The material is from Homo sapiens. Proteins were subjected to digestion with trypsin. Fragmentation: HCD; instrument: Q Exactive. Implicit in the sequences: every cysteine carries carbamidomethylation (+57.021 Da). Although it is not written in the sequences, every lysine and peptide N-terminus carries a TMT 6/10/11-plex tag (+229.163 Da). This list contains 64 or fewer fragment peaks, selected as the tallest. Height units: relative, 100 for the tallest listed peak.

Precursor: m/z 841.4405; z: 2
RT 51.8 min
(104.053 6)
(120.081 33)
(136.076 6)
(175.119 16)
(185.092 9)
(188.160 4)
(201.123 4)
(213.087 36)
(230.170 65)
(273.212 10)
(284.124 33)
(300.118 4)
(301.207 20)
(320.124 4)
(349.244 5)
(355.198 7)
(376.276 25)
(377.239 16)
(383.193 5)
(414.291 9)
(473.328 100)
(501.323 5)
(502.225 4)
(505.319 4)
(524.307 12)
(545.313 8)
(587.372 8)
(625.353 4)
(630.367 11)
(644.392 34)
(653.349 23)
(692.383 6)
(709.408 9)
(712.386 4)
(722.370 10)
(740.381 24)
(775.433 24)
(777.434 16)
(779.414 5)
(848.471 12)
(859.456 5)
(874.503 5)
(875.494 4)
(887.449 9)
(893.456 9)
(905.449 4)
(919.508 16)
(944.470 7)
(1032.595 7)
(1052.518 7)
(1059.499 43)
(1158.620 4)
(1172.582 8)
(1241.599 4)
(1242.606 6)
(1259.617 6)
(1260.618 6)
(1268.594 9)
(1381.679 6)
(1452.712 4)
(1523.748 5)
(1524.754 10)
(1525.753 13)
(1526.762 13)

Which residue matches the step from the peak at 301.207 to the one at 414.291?
The two peaks differ by 113.084; this matches leucine or isoleucine (L/I), residue mass 113.084.

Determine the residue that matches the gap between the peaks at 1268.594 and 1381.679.
That is a gap of 113.085, so it matches leucine or isoleucine (L/I) (residue mass 113.084).

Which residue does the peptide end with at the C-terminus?
Arginine (R)

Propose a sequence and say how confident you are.
ALSEFAALMNTER
Match probability: 0.99

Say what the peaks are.
473.328  a3+
230.170  whole tag
120.081  imm. F
301.207  b1+
919.508  b7+
175.119  y1+
777.434  b5+
848.471  b6+
630.367  b4+
273.212  a1+
414.291  b2+
1268.594  y11+
1032.595  b8+
1052.518  y9+
104.053  imm. M
1381.679  y12+
501.323  b3+
905.449  y8+
502.225  y4-NH3+

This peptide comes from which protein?
CD109 antigen (CD109, Q6YHK3), residues 1190 to 1202.

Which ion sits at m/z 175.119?
Assignment for m/z 175.119: y1+, i.e. the last residue (R), charge 1+.